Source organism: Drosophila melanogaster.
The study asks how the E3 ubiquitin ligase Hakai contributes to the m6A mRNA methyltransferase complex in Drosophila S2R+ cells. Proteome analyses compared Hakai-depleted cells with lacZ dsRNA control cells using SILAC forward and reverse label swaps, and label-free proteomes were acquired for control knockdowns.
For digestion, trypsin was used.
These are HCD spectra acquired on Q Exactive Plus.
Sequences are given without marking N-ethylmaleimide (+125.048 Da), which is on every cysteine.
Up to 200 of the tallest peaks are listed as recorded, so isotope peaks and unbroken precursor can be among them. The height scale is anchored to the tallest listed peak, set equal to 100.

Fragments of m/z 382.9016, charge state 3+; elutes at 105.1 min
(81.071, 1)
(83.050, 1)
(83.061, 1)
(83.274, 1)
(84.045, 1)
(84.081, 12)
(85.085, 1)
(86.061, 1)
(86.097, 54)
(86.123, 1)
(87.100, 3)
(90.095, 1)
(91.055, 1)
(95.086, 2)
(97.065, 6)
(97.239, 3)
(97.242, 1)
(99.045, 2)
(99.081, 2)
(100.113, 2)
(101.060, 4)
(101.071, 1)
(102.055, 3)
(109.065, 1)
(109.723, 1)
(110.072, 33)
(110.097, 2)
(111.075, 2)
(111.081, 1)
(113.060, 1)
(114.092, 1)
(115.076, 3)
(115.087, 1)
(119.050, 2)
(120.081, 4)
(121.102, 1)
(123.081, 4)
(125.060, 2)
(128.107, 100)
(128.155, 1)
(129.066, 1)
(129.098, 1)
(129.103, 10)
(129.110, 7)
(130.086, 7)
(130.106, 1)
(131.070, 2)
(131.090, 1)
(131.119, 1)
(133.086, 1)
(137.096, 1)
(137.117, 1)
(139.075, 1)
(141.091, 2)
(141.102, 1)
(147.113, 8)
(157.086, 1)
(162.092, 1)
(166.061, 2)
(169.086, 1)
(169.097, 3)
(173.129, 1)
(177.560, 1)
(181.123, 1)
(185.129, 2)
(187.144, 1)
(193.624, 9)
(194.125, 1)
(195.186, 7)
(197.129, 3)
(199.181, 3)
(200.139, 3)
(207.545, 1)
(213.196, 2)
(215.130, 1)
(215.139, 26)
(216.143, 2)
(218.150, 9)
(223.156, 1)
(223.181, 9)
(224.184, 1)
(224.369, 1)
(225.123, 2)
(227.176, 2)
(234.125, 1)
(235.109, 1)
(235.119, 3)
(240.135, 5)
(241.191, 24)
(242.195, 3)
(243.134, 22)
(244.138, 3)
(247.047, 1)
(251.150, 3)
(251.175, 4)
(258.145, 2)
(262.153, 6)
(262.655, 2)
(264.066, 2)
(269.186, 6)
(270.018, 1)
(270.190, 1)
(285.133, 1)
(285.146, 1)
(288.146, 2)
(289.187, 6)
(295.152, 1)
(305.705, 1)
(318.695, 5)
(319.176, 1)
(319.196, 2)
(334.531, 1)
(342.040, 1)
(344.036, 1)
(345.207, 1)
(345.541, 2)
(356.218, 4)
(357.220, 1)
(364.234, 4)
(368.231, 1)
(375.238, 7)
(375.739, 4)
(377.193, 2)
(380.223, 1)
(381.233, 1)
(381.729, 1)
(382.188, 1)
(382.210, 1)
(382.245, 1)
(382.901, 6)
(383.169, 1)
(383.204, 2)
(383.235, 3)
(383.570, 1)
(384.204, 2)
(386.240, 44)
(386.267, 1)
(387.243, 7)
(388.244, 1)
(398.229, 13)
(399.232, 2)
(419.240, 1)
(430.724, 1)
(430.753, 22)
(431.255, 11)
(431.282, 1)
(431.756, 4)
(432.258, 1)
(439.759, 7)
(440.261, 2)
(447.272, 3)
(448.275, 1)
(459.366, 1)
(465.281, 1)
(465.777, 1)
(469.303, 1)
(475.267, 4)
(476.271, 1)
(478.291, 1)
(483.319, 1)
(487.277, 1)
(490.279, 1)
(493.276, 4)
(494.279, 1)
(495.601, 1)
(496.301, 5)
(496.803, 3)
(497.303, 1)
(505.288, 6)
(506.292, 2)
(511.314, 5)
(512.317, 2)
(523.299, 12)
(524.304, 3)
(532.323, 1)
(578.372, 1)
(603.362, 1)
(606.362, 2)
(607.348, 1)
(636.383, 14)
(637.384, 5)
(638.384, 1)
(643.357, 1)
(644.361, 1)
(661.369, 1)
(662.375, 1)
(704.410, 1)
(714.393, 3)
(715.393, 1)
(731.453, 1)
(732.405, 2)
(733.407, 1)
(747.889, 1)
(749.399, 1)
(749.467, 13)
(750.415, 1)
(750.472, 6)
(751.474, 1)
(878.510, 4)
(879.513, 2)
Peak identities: [(84.045, "Imm-E-H2O"), (84.081, "Imm-K-NH3"), (85.085, "Imm-K-NH3 13C"), (86.097, "Imm-L/I"), (87.100, "Imm-L/I 13C"), (102.055, "Imm-E"), (110.072, "Imm-H"), (111.075, "Imm-H 13C"), (128.107, "a_1"), (129.103, "y_1-H2O"), (130.086, "y_1-NH3"), (130.106, "y_1-H2O 13C"), (131.090, "y_1-NH3 13C"), (141.102, "int. PA-CO"), (147.113, "y_1"), (169.097, "int. PA"), (193.624, "y_4++"), (194.125, "y_4++ 13C"), (199.181, "int. II-CO"), (200.139, "y_2-H2O"), (215.139, "int. LE-CO"), (216.143, "int. LE-CO 13C"), (218.150, "y_2"), (223.156, "int. IH-CO"), (225.123, "int. LE-H2O"), (227.176, "int. II"), (235.119, "int. HP"), (240.135, "int. PAA"), (241.191, "a_2"), (242.195, "a_2 13C"), (243.134, "int. LE"), (244.138, "int. LE 13C"), (251.150, "int. IH"), (251.175, "b_2-H2O"), (262.153, "y_5++"), (262.655, "y_5++ 13C"), (269.186, "b_2"), (270.190, "b_2 13C"), (289.187, "y_3"), (318.695, "y_6++"), (319.196, "y_6++ 13C"), (356.218, "int. LEI"), (357.220, "int. LEI 13C"), (364.234, "int. IIH"), (368.231, "y_4-H2O"), (375.238, "y_7++"), (375.739, "y_7++ 13C"), (377.193, "int. HPAA"), (381.233, "b_6++"), (382.901, "parent+++"), (383.235, "parent+++ 13C"), (383.570, "parent+++ 13C2"), (386.240, "y_4"), (387.243, "y_4 13C"), (388.244, "y_4 13C2"), (398.229, "b_3"), (399.232, "b_3 13C"), (419.240, "int. IHPA"), (430.753, "y_8-H2O++"), (431.255, "y_8-H2O++ 13C"), (431.756, "y_8-H2O++ 13C2"), (432.258, "y_8-H2O++ 13C3"), (439.759, "y_8++"), (440.261, "y_8++ 13C"), (465.281, "b_8++"), (469.303, "int. LEII"), (483.319, "a_4"), (493.276, "int. EIIH"), (494.279, "int. EIIH 13C"), (496.301, "y_9++"), (496.803, "y_9++ 13C"), (497.303, "y_9++ 13C2"), (511.314, "b_4"), (512.317, "b_4 13C"), (523.299, "y_5"), (524.304, "y_5 13C"), (636.383, "y_6"), (637.384, "y_6 13C"), (638.384, "y_6 13C2"), (749.467, "y_7"), (750.472, "y_7 13C"), (751.474, "y_7 13C2"), (878.510, "y_8"), (879.513, "y_8 13C")]
Rank 1: [Acetyl]-LLEIIHPAAK (prob. 0.90)
Mods: acetylation on the N-terminus
Formula: C54H91N13O14
Calculated monoisotopic mass: 1145.6808 Da
Error: +1.9 ppm
Bond coverage: 9 of 9
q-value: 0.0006
Protein: T-complex protein 1 subunit eta (CCT7, Q9VHL2)
Position in protein: 67-76
Species: Drosophila melanogaster
Observed mass: 1145.683 Da